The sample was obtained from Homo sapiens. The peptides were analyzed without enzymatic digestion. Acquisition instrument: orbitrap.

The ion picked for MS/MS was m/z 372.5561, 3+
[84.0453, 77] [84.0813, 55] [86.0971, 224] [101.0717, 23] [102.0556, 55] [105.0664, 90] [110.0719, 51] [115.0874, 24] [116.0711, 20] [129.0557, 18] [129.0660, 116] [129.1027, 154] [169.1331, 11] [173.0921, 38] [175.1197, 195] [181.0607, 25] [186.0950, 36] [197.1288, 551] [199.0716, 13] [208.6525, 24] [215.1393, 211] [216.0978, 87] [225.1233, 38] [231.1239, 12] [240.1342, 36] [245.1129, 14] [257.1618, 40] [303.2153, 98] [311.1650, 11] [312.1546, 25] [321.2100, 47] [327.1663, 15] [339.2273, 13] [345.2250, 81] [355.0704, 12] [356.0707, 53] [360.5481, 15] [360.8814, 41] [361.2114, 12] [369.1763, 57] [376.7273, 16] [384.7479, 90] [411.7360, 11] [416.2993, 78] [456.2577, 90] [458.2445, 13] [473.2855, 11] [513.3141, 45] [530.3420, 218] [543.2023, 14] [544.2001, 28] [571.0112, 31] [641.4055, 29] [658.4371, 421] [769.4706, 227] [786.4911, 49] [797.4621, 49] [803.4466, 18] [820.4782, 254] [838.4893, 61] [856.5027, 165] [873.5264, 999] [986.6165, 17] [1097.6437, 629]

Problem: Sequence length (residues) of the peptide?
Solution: The peptide has 9 residues.

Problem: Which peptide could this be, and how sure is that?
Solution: EISQKNIKR (high, 99%)

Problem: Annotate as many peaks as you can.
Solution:
175.12 y1
303.22 y2
416.30 y3
208.65 y3^2+
530.34 y4
658.44 y5
786.49 y6
873.53 y7
986.62 y8
513.31 y4-17
257.16 y4-17^2+
641.41 y5-17
321.21 y5-17^2+
769.47 y6-17
856.50 y7-17
225.12 b2-18
312.15 b3-18
102.06 a1
215.14 a2
216.10 SQ internal
84.05 imm. E-18
84.08 imm. K-17
86.10 imm. L/I
101.07 imm. Q

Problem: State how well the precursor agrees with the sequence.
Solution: That is an error of +0.5 ppm, since the calculated m/z is 372.5559.

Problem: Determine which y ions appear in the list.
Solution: y1, y2, y3, y4, y5, y6, y7 and y8.

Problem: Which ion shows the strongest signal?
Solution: The ion y7 gives the peak at m/z 873.5264; it corresponds to the last 7 residues (SQKNIKR), charge 1+.